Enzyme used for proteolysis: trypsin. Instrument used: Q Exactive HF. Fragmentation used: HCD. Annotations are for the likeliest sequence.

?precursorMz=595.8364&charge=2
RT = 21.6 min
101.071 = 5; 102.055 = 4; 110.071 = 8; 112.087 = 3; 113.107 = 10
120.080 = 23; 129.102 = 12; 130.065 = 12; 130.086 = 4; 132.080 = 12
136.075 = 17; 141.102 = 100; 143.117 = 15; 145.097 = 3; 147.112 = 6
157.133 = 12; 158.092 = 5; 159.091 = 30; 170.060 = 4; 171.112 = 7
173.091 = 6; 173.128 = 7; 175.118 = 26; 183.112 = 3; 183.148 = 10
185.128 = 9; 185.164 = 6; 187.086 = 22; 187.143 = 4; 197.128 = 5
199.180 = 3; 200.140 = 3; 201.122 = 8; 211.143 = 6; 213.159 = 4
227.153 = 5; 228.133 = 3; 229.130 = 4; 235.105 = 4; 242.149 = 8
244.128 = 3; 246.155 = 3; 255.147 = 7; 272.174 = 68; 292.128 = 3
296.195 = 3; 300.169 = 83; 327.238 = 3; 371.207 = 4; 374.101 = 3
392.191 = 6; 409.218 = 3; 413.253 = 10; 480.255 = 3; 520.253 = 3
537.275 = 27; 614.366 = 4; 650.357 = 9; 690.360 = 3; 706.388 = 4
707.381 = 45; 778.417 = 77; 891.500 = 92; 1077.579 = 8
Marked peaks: 175.118: y1 +R | 246.155: y2 +A | 409.218: y3 +Y | 480.255: y4 +A | 537.275: y5 +G | 650.357: y6 +L | 707.381: y7 +G | 778.417: y8 +A | 891.500: y9 +L | 1077.579: y10 +W | 300.169: b2 +IW | 413.253: b3 +L | 158.092: y1-NH3 | 229.130: y2-NH3 | 392.191: y3-NH3 | 520.253: y5-NH3 | 690.360: y7-NH3 | 272.174: a2 | 143.117: internal-GL-CO | 157.133: internal-LA-CO | 171.112: internal-GL | 185.128: internal-LA | 228.133: internal-GLG | 235.105: internal-AY | 242.149: internal-LAG | 292.128: internal-GAY | 371.207: internal-WLA | 112.087: immonium R-NH3 | 136.075: immonium Y | 159.091: immonium W
Likeliest peptide: IWLAGLGAYAR
Certainty: 75%
Next best: IWLAGIGAYAR 20%